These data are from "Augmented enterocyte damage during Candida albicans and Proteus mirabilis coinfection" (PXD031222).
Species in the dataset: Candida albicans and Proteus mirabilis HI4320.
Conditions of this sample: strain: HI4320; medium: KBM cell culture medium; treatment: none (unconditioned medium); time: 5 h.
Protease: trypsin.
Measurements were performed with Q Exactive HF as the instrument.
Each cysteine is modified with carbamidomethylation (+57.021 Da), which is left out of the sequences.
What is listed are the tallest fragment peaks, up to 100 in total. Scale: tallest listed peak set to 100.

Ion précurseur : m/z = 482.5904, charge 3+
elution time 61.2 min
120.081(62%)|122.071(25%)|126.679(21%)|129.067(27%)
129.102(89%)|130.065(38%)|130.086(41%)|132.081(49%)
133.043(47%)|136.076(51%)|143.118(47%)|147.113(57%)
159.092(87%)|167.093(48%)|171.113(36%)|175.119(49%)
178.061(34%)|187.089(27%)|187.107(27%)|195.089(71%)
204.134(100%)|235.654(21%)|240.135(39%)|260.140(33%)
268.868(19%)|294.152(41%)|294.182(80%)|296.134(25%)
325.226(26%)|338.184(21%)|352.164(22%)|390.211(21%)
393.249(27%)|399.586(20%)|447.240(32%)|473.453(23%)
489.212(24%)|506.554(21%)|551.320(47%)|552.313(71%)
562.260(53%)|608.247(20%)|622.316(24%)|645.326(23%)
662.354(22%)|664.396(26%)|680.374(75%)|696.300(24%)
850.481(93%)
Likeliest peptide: VGHINTCLGTVFK, 0.99
Modifications: only the fixed ones | Molecular formula: C64H104N18O18S | Intensity explained: 28% | Cleavages seen: 7 of 12 | From protein: site-specific DNA-methyltransferase (adenine-specific) (PMI2479, B4EWU6) | Protein positions: 1374-1386 | Taxon: Proteus mirabilis | Neutral mass: 1444.749 Da
Fragment assignments: 120.08 [imm(F)] | 129.10 [a2] | 130.09 [y1-NH3] | 133.04 [imm(C(cam))] | 147.11 [y1] | 294.15 [b3] | 294.18 [y2] | 393.25 [y3] | 489.21 [int. INTC] | 551.32 [y5] | 645.33 [y11²⁺] | 664.40 [y6]